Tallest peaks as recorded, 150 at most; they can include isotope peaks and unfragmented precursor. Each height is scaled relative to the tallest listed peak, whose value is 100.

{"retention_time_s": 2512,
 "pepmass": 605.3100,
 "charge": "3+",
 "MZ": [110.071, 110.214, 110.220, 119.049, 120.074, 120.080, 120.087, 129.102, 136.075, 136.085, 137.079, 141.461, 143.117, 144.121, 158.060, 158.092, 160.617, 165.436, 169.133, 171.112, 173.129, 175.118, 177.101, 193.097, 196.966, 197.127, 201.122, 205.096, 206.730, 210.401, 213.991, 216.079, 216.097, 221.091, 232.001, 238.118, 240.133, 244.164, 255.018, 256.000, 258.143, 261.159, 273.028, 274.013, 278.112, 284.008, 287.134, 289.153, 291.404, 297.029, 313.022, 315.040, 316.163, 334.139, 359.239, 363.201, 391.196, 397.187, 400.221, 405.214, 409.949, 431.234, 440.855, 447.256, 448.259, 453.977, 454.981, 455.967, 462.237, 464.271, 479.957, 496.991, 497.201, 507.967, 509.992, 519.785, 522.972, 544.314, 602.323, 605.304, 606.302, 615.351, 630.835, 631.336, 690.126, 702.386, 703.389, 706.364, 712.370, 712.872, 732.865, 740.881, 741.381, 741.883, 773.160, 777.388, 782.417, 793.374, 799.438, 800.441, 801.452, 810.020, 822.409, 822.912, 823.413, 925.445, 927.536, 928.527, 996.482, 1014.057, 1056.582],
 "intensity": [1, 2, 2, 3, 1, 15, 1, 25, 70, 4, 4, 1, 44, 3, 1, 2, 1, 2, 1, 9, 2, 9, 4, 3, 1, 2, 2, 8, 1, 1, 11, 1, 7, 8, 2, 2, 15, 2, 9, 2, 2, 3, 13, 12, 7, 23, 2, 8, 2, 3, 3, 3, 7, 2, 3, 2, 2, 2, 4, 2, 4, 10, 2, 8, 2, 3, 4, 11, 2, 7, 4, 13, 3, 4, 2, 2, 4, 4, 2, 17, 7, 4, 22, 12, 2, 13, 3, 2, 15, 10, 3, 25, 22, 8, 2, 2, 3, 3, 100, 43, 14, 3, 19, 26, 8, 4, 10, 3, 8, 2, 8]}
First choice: [+43.0058]-IYAYGFEKPSAIQQR
Confidence: 99%
Elemental formula: C83H124N22O24
Monoisotopic mass: 1812.9159 Da
Intensity explained: 49%
Bond coverage: 11 of 14
Order taken from the database: I1-A3
Peak annotations:
  120.080 F immonium
  129.102 a1
  136.075 Y immonium
  137.079 Y immonium iso1
  158.092 y1-NH3
  175.118 y1
  177.101 internal GF-CO
  193.097 internal YG-CO
  205.096 internal GF
  221.091 internal YG
  240.133 internal EK-H2O
  258.143 internal EK
  334.139 internal GFE
  363.201 a3
  391.196 b3
  400.221 y7(2+)
  405.214 internal FEK
  431.234 y3
  464.271 y8(2+)
  497.201 internal YGFE
  519.785 y9-H2O(2+)
  544.314 y4
  602.323 y10(2+)
  615.351 y5
  630.835 y11(2+)
  631.336 y11(2+) iso1
  702.386 y6
  703.389 y6 iso1
  712.370 y12(2+)
  712.872 y12(2+) iso1
  782.417 y7-NH3
  799.438 y7
  800.441 y7 iso1
  927.536 y8
  1056.582 y9

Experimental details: This one is from Homo sapiens. Method used for fragmentation: HCD.